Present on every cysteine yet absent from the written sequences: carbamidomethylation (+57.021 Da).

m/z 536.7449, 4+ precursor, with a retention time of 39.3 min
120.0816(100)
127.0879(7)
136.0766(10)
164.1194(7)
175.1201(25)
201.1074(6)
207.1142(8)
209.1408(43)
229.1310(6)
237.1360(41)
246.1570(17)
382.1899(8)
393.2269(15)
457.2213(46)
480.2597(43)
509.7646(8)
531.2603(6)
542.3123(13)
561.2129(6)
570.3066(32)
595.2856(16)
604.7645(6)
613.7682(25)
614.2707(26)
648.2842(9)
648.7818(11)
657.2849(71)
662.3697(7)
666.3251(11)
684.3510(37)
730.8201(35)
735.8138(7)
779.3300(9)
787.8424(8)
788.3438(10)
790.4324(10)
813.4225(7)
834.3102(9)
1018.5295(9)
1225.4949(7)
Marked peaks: y1 = 175.1201, y2 = 246.1570, y3 = 393.2269, y4 = 480.2597, y5 = 595.2856, y6 = 666.3251, y10(2+) = 613.7682, y11(2+) = 657.2849, y12(2+) = 730.8201, y13(2+) = 787.8424, b2 = 237.1360, b4 = 457.2213, b5 = 570.3066, b6 = 684.3510, y2-NH3 = 229.1310, y10-H2O(2+) = 604.7645, y11-H2O(2+) = 648.2842, y13-NH3(2+) = 779.3300, b3-H2O = 382.1899, a2 = 209.1408, a5 = 542.3123, internal CRED = 561.2129, F immonium = 120.0816, Y immonium = 136.0766, y10(2+)+i = 614.2707, y11-H2O(2+)+i = 648.7818, y13(2+)+i = 788.3438
Leading candidate: HVYGLNFSCREDADSFAR
Match probability: 0.99
PTMs: only the fixed ones | Elemental formula: C92H134N28O30S | Theoretical neutral mass: 2142.9541 Da | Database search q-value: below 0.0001 | Taxon: Trichoplusia ni | Measured neutral mass: 2142.950 Da

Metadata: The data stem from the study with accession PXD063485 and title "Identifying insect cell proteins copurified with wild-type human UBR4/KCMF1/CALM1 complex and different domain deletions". Species sampled: Trichoplusia ni. The sample: strain: High Five cells; material: purified recombinant human UBR4/KCMF1/CALM1 complex with copurified insect proteins; extract: HisTrap affinity and size-exclusion purification. Enzymatic digestion was performed using trypsin. Data were collected with HCD fragmentation on Orbitrap Exploris 480.